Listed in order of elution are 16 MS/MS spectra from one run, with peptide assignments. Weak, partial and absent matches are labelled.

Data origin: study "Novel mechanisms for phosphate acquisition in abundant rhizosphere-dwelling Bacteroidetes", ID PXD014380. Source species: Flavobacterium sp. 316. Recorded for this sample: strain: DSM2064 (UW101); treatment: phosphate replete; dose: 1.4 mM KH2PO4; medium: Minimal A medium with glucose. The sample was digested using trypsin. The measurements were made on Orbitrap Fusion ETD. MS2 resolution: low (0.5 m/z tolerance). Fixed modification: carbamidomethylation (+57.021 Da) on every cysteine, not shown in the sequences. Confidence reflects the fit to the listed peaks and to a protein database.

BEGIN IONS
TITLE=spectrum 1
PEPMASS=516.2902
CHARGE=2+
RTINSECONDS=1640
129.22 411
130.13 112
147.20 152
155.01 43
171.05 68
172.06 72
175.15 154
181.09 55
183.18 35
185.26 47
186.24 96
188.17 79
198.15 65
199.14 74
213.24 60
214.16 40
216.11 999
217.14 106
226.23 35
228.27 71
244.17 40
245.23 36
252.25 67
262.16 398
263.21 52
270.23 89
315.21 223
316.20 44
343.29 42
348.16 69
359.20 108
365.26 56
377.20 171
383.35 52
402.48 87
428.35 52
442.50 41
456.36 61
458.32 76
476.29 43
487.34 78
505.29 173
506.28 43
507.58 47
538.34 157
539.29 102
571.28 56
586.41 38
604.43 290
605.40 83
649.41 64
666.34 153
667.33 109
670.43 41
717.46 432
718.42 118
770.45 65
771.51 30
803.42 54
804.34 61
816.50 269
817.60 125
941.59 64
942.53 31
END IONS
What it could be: {"KDAQITIDK": "60%", "other": "40%"}
Precursor neutral mass: 1030.566 Da
What each peak is: 129.22 -> y(1)-18, 147.20 -> y(1), 216.11 -> a(2), 226.23 -> b(2)-18, 262.16 -> y(2), 315.21 -> b(3), 359.20 -> y(6)^2, 458.32 -> y(4)-18, 476.29 -> y(4), 538.34 -> b(5)-18, 571.28 -> y(5)-18, 717.46 -> y(6), 718.42 -> y(6)+i

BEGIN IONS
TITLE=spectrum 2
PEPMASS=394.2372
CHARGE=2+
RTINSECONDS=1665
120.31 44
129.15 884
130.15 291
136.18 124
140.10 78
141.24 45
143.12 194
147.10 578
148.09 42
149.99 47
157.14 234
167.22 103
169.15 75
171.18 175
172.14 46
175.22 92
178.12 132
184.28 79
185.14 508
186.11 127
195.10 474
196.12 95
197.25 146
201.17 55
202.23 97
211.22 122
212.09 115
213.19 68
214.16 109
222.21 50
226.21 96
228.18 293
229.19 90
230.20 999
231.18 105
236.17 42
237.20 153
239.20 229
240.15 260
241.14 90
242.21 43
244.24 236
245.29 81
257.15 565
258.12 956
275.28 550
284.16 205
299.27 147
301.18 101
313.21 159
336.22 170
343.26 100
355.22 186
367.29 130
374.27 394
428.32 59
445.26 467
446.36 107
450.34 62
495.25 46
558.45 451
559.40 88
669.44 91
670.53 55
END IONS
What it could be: {"TQIAVQK": "85%", "other": "15%"}
Bond coverage: 5 of 6; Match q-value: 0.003; Precursor neutral mass: 786.460 Da; Stretches of unproven order: T1-Q2
What each peak is: 129.15 -> y(1)-18, 147.10 -> y(1), 202.23 -> a(2), 230.20 -> b(2), 257.15 -> y(2)-18, 275.28 -> y(2), 343.26 -> b(3), 374.27 -> y(3), 428.32 -> y(4)-17, 445.26 -> y(4), 446.36 -> y(4)+i, 495.25 -> b(5)-18, 558.45 -> y(5), 559.40 -> y(5)+i, 669.44 -> y(6)-17

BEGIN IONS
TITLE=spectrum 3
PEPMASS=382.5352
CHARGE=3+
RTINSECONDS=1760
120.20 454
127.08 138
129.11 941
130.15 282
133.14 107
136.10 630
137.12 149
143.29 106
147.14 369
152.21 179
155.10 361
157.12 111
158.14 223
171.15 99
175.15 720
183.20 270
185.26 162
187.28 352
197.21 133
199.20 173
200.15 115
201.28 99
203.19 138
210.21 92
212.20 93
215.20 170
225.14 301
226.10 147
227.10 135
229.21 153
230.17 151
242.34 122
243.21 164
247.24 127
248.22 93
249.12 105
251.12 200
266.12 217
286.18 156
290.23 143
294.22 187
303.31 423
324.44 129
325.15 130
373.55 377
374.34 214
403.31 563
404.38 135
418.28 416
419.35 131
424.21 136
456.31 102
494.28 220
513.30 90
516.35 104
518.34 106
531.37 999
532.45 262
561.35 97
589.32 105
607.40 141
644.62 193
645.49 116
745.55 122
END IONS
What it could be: no confident match
Precursor neutral mass: 1144.584 Da

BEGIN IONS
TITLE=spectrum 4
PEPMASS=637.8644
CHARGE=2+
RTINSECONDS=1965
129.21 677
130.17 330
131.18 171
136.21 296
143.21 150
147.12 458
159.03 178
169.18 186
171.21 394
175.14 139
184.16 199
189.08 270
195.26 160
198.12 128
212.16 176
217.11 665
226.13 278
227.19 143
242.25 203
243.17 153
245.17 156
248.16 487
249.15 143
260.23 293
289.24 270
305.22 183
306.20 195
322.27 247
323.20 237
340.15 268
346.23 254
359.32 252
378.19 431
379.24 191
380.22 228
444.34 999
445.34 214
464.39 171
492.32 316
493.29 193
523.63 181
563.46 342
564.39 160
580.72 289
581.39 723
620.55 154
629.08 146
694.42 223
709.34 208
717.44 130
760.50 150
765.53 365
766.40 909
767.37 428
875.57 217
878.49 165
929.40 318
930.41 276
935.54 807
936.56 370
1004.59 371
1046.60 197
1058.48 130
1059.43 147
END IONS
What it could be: no reliable match
Precursor neutral mass: 1273.714 Da

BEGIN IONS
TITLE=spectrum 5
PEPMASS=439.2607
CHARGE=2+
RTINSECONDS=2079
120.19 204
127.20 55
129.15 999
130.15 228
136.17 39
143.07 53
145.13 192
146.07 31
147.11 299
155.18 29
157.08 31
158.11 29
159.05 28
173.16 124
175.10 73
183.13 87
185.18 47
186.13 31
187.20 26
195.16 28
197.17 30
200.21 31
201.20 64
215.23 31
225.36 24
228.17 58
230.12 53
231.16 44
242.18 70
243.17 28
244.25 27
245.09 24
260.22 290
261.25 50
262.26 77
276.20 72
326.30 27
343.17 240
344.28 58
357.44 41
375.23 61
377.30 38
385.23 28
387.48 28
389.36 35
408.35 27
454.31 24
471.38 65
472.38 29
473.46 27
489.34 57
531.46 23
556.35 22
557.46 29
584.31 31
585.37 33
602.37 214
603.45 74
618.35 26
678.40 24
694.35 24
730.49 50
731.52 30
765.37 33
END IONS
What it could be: {"FKLNDLK": "95%"}
Bond coverage: 6 of 6; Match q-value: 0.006; Precursor neutral mass: 876.507 Da; Stretches of unproven order: none
What each peak is: 129.15 -> y(1)-18, 147.11 -> y(1), 242.18 -> y(2)-18, 260.22 -> y(2), 276.20 -> b(2), 375.23 -> y(3), 389.36 -> b(3), 489.34 -> y(4), 585.37 -> y(5)-17, 602.37 -> y(5), 603.45 -> y(5)+i, 618.35 -> b(5), 730.49 -> y(6)

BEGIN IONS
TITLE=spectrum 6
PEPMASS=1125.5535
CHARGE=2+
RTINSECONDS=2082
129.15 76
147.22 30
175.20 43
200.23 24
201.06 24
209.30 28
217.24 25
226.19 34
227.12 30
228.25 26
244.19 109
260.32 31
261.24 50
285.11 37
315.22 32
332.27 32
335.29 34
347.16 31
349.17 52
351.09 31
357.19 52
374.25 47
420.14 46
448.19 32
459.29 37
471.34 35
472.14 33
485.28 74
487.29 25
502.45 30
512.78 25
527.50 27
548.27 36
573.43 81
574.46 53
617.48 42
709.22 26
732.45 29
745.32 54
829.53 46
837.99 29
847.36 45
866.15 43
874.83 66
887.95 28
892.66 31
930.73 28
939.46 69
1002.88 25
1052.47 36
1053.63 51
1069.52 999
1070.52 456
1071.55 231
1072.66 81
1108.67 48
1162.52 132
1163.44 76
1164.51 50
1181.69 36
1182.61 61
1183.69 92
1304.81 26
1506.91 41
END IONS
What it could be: not identified
Precursor neutral mass: 2249.092 Da

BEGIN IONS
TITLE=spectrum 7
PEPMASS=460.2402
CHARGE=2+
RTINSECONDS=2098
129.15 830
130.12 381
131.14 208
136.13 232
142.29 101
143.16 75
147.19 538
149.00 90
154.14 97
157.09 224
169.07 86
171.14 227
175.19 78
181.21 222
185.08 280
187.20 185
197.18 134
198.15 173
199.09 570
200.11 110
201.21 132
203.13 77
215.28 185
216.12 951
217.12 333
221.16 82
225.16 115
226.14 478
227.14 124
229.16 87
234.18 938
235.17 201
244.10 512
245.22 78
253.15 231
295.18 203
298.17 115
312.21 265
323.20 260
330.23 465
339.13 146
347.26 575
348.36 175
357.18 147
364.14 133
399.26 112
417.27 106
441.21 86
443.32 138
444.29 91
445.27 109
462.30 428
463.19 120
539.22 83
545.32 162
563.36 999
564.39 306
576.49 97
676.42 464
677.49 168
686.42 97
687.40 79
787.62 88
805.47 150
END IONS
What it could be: {"NELTDLSK": "99%"}
Bond coverage: 7 of 7; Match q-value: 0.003; Protein match: Uncharacterized protein (BB050_00569, A0AAC9GGW8); Protein positions: 1938-1945; Precursor neutral mass: 918.466 Da; Stretches of unproven order: none
What each peak is: 129.15 -> y(1)-18, 147.19 -> y(1), 216.12 -> a(2), 226.14 -> b(2)-18, 234.18 -> y(2), 244.10 -> b(2), 347.26 -> y(3), 357.18 -> b(3), 441.21 -> b(4)-17, 445.27 -> y(4)-17, 462.30 -> y(4), 463.19 -> y(4)+i, 545.32 -> y(5)-18 or a(5), 563.36 -> y(5), 564.39 -> y(5)+i, 676.42 -> y(6), 677.49 -> y(6)+i, 686.42 -> b(6), 805.47 -> y(7)

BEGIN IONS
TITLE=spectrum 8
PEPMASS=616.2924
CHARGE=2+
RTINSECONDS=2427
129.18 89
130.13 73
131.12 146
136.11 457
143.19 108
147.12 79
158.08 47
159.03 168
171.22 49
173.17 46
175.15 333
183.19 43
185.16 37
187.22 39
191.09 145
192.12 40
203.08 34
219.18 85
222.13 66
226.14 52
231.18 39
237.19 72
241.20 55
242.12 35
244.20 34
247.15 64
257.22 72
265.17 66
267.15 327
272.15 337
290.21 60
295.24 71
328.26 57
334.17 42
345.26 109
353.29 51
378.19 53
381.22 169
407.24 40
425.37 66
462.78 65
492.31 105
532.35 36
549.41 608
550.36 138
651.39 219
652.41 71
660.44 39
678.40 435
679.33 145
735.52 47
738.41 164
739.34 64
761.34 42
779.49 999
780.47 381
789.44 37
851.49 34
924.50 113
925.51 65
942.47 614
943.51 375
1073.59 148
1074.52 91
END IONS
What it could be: no confident match
Precursor neutral mass: 1230.570 Da

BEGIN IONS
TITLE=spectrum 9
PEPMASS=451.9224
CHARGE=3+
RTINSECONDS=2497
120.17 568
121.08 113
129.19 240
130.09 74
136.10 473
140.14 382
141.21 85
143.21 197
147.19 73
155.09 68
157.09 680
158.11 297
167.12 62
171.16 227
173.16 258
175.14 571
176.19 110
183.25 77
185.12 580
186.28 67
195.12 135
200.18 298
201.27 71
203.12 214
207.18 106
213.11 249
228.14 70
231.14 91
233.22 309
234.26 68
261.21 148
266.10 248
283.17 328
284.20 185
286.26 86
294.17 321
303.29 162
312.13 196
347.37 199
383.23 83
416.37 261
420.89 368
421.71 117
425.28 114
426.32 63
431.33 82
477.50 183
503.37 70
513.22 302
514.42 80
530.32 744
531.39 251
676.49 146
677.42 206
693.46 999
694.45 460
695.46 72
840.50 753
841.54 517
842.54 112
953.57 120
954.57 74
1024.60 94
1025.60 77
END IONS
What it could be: {"ALSQLFLYKDR": "70%", "other": "30%"}
Precursor neutral mass: 1352.745 Da
What each peak is: 120.17 -> F immonium, 136.10 -> Y immonium, 157.09 -> y(1)-18 or a(2), 167.12 -> b(2)-18, 175.14 -> y(1), 185.12 -> b(2), 383.23 -> b(4)-17, 513.22 -> b(5), 514.42 -> b(5)+i, 677.42 -> y(5)-17

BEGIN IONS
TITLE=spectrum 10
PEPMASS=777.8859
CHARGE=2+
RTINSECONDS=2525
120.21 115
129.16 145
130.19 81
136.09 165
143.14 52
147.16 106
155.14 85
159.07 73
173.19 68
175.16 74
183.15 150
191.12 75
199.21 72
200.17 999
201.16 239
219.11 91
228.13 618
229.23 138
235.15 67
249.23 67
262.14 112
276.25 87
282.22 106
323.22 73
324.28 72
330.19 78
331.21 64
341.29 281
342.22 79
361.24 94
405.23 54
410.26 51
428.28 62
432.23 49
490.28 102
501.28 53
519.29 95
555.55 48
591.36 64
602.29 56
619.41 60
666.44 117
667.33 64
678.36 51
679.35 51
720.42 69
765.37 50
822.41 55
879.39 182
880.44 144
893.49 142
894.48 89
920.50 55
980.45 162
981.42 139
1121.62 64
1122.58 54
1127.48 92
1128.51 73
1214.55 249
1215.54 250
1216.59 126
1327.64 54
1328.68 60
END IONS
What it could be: no confident match
Precursor neutral mass: 1553.757 Da

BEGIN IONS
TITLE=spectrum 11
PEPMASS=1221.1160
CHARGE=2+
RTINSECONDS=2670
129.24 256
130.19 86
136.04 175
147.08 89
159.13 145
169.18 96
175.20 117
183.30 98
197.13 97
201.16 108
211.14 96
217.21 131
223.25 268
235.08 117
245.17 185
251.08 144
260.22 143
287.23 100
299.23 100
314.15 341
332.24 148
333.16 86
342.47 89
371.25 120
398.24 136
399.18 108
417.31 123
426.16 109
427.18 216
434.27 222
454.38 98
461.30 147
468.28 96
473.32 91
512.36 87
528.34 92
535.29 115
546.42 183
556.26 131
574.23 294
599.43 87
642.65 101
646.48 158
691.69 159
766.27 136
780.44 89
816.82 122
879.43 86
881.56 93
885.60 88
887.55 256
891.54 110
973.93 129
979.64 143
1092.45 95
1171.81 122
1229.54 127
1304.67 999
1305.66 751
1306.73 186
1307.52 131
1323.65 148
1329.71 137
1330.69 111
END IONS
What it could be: {"IPTDFIGFVKPLYGNEDHHNK": "90%"}
Bond coverage: 8 of 20; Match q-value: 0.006; Protein match: Glucose-6-phosphate isomerase (pgi, A0AAC9D3M2); Protein positions: 399-419; Precursor neutral mass: 2440.217 Da; Stretches of unproven order: I1-P2, T3-D4, I6-F8, V9-K10, P11-D17, H19-N20
What each peak is: 136.04 -> Y immonium, 147.08 -> y(1), 183.30 -> a(2), 211.14 -> b(2), 398.24 -> y(3), 427.18 -> b(4), 535.29 -> y(4), 546.42 -> a(5), 556.26 -> b(5)-18, 574.23 -> b(5), 891.54 -> b(8), 1323.65 -> y(11)

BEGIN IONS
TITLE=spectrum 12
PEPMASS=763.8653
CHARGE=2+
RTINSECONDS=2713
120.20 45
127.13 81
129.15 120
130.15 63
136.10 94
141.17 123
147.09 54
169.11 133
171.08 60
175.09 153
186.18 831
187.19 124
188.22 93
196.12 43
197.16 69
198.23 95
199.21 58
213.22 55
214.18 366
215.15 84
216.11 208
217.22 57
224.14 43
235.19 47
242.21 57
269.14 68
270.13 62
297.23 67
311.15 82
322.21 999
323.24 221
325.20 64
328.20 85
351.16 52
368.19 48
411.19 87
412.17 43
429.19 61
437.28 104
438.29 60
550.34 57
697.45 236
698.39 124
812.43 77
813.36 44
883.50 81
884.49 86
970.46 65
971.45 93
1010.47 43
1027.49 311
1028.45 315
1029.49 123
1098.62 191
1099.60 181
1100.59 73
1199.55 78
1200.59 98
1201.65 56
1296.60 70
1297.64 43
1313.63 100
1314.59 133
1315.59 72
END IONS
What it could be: {"NVNTASGADFIDFR": "99%"}
Bond coverage: 10 of 13; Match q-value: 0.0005; Precursor neutral mass: 1525.716 Da; Stretches of unproven order: N1-V2, S6-G7, A8-D9
What each peak is: 120.20 -> F immonium, 175.09 -> y(1), 186.18 -> a(2), 196.12 -> b(2)-18, 197.16 -> b(2)-17, 214.18 -> b(2), 311.15 -> b(3)-17, 322.21 -> y(2), 328.20 -> b(3), 411.19 -> b(4)-18, 429.19 -> b(4), 437.28 -> y(3), 550.34 -> y(4), 697.45 -> y(5), 883.50 -> y(7), 1010.47 -> y(9)-17, 1027.49 -> y(9), 1098.62 -> y(10), 1199.55 -> y(11), 1296.60 -> y(12)-17, 1297.64 -> y(12)-17+i, 1313.63 -> y(12)

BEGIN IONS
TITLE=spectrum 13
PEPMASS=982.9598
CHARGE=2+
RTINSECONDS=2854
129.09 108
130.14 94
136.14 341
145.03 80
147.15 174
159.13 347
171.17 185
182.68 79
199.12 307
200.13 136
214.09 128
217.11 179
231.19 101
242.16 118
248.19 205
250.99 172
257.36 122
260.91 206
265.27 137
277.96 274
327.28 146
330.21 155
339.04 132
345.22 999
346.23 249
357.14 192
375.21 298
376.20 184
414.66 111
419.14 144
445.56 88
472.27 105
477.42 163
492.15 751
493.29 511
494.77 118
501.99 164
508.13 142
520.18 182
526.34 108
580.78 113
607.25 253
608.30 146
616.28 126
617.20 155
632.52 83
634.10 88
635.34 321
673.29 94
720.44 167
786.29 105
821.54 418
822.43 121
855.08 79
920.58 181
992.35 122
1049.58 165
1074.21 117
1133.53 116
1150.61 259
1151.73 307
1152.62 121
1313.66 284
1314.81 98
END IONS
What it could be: unidentified
Precursor neutral mass: 1963.905 Da

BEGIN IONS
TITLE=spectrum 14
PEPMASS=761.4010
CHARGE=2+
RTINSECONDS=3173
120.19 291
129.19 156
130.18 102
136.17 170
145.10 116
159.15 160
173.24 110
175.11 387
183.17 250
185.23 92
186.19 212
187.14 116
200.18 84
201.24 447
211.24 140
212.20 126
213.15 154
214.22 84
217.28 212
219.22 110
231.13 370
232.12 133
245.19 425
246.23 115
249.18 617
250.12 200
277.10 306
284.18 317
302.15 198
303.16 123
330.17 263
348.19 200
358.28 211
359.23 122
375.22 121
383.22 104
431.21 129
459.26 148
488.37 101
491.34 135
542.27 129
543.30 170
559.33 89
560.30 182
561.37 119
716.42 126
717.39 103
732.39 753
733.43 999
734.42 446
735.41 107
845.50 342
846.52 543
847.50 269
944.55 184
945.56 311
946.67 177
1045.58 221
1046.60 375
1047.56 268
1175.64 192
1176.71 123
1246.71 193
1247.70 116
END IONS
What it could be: unassigned
Precursor neutral mass: 1520.787 Da

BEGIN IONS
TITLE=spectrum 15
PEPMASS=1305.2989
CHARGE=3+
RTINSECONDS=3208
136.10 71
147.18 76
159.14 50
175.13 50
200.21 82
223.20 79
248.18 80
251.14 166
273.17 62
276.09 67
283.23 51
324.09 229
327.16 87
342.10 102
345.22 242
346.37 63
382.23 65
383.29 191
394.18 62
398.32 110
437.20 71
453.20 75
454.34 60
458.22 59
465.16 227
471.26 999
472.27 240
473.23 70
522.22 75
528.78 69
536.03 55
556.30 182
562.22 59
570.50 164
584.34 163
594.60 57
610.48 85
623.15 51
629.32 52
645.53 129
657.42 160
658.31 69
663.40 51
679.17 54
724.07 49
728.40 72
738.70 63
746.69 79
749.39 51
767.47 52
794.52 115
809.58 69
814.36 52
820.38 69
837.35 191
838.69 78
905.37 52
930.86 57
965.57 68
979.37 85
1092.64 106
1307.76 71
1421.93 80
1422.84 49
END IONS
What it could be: {"FWHLPGINIDNLAYGFAYDDVADQSPSLHSPQPTK": "90%"}
Bond coverage: 9 of 34; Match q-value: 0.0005; Precursor neutral mass: 3912.875 Da; Stretches of unproven order: F1-H3, P5-N11, L12-L28, P31-Q32
What each peak is: 136.10 -> Y immonium, 147.18 -> y(1), 159.14 -> W immonium, 248.18 -> y(2), 327.16 -> y(3)-18, 345.22 -> y(3), 453.20 -> b(3)-18, 471.26 -> b(3), 472.27 -> b(3)+i, 556.30 -> a(4), 570.50 -> y(5), 584.34 -> b(4), 657.42 -> y(6), 658.31 -> y(6)+i, 663.40 -> b(5)-18, 794.52 -> y(7), 1307.76 -> b(11)

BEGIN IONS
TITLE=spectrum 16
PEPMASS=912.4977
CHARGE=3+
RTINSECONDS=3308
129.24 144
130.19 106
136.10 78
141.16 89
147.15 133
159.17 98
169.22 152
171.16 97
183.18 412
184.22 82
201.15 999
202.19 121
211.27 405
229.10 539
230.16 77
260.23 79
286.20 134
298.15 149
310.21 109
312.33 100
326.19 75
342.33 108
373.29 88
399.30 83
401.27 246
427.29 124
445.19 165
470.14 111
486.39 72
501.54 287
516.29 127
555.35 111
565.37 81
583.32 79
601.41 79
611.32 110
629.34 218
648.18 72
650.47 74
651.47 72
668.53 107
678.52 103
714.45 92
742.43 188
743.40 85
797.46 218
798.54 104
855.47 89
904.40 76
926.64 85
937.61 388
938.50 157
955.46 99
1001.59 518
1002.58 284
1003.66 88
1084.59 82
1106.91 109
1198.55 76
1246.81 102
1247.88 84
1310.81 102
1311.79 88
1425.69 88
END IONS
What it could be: {"DILGDDPLTDKIEPIVPAEM[+15.9949]ALLIK": "90%"}
Bond coverage: 11 of 24; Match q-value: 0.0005; Precursor neutral mass: 2734.471 Da; Stretches of unproven order: D1-I2, P7-E13, P14-V16, A18-A21
What each peak is: 147.15 -> y(1), 201.15 -> a(2), 211.27 -> b(2)-18, 229.10 -> b(2), 260.23 -> y(2), 342.33 -> b(3), 373.29 -> y(3), 399.30 -> b(4), 486.39 -> y(4), 501.54 -> y(9)^2, 601.41 -> a(6), 611.32 -> b(6)-18, 629.34 -> b(6), 904.40 -> y(8), 1001.59 -> y(9), 1002.58 -> y(9)+i, 1310.81 -> y(12) or y(24)^2, 1425.69 -> b(13)